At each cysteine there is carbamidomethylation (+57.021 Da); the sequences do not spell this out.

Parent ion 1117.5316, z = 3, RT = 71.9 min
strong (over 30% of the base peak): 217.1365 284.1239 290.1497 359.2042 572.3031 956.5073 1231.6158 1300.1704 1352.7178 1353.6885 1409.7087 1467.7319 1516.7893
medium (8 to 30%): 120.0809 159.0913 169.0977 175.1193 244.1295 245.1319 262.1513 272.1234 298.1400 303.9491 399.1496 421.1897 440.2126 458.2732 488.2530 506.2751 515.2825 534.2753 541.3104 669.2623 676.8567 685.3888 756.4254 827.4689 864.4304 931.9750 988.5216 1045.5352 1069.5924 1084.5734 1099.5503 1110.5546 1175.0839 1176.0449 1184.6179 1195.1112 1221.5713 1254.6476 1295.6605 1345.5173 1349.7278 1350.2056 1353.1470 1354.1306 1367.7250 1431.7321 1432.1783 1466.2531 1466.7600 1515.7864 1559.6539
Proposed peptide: EAAPAPPTEEDIWFDDVDPADIEAAIGPEAAK [good, 90%]
Molecular formula: C149H220N34O54 | Theoretical neutral mass: 3349.5514 Da | Bonds covered: 13 of 31 | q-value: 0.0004 | Species: Homo sapiens | Observed mass: 3349.573 Da
Explained peaks:
- y(5), 515.2825
- y(6), 572.3031
- y(7), 685.3888
- y(8), 756.4254
- y(9), 827.4689
- y(10), 956.5073
- y(11), 1069.5924
- y(12), 1184.6179
- y(14), 1352.7178
- y(14)++, 676.8567
- y(15), 1467.7319
- b(3), 272.1234
- b(5), 440.2126
- b(12), 1221.5713
- a(3), 244.1295
- int. DPA, 284.1239
- int. PEA, 298.1400
- int. DPAD, 399.1496
- immonium F, 120.0809
- immonium W, 159.0913
Probably co-isolated: MITAAYVPLPTYHNLFPDSMTATQLLVPSR (3+, m/z 1116.58): y(1) 175.1193, b(2) 245.1319, y(2) 262.1513, y(3) 359.2042, y(4) 458.2732, b(5) 488.2530, y(14) 1515.7864

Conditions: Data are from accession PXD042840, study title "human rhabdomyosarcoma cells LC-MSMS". Sample origin: Homo sapiens. Sample details: strain: RD cell line; EV-A71 strain H; material: cells; medium: DMEM with 2% FBS; treatment: EV-A71 infection + Pien Tze Huang; dose: 20 µg/mL Pien Tze Huang; MOI 0.01; time: 24 h. The digesting enzyme was trypsin. Note that the data were acquired on Q Exactive HF with HCD fragmentation.